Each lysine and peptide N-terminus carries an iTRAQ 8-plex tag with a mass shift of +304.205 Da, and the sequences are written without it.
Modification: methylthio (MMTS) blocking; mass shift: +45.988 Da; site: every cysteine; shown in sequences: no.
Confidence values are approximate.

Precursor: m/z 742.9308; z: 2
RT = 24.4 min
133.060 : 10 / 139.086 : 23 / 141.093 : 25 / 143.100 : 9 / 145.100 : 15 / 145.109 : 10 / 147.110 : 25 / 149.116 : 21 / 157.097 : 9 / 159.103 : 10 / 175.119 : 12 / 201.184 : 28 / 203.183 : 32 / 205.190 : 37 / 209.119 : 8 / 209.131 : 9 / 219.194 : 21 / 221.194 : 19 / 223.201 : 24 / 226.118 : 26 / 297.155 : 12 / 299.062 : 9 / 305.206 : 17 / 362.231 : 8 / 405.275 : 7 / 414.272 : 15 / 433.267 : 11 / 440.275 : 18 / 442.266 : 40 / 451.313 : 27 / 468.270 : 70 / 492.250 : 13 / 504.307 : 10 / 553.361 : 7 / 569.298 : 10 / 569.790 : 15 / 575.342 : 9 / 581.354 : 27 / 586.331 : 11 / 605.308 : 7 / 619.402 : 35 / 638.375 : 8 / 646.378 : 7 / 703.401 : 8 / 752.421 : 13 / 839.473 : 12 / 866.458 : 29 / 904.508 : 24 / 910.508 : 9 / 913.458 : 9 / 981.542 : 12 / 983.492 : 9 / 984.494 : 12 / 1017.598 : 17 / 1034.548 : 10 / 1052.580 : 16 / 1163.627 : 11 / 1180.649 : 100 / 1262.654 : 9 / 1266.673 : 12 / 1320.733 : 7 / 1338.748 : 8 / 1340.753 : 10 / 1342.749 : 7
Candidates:
1. GAAAAGPVPQVSR (0.90)
Intensity explained: 13%
Backbone bonds with an ion: 8 of 12
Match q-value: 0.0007
Species: Triticum aestivum
Measured neutral mass: 1483.847 Da
Order taken from the database: P7-V8, P9-S12
Peak assignments: 175.119 y1; 362.231 b1; 405.275 a2; 433.267 b2; 504.307 b3; 569.298 y5-NH3; 575.342 b4; 586.331 y5; 646.378 b5; 703.401 b6; 839.473 y8; 910.508 y9; 981.542 y10; 1052.580 y11

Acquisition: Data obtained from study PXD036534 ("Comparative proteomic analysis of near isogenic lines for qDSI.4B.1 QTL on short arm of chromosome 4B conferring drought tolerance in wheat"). The biological source of the sample is Triticum aestivum. Near-isogenic wheat lines differing at the drought tolerance QTL qDSI.4B.1 on chromosome 4BS (tolerant versus susceptible isolines) were grown under well-watered or drought stress conditions, and flag leaves were sampled 7 days after anthesis. Leaf proteomes were compared by iTRAQ 8-plex labelling to find proteins behind the tolerance, with three biological replicates. Experimental condition: strain: near-isogenic line pair qDSI.4B.1-8; material: flag leaf; time: 7 days after anthesis; fraction: 8. The peptides come from proteins digested with trypsin. MS instrument: Q Exactive HF.